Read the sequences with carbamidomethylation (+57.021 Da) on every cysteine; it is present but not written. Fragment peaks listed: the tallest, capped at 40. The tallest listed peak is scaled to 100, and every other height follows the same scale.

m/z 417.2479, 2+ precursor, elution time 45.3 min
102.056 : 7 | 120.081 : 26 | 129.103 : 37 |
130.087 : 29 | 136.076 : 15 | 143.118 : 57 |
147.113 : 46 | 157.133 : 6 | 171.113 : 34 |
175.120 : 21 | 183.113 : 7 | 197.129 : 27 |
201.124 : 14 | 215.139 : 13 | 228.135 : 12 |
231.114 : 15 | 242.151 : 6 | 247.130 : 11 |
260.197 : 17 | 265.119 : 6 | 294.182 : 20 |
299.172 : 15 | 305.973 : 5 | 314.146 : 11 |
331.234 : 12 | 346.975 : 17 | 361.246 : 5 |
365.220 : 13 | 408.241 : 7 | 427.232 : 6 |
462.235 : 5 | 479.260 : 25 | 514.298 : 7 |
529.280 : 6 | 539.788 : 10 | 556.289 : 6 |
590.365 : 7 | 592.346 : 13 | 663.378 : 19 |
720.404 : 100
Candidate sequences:
- IGAINAFK - 99%
Chemical formula: C39H64N10O10; Monoisotopic mass: 832.4807 Da; Error: +0.7 ppm; Cleavages seen: 7 of 7; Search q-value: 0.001; Protein match: Aminotransferase (CD630_36640, Q181R8); Position in protein: 127-134
Peak assignments:
- imm. F, 120.08
- y1-H2O, 129.10
- y1-NH3, 130.09
- a2, 143.12
- y1, 147.11
- b2, 171.11
- int IN, 228.14
- b3, 242.15
- y2, 294.18
- int AIN, 299.17
- y3, 365.22
- parent-H2O²⁺, 408.24
- y4-NH3, 462.24
- y4, 479.26
- y5, 592.35
- y6, 663.38
- y7, 720.40

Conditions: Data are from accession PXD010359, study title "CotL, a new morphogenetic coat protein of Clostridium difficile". The material is from Clostridioides difficile 630. Experimental condition: strain: 630; material: spores; extract: total spore proteins, urea 8 M. Digested with trypsin. Fragmentation: HCD; instrument: Q Exactive HF.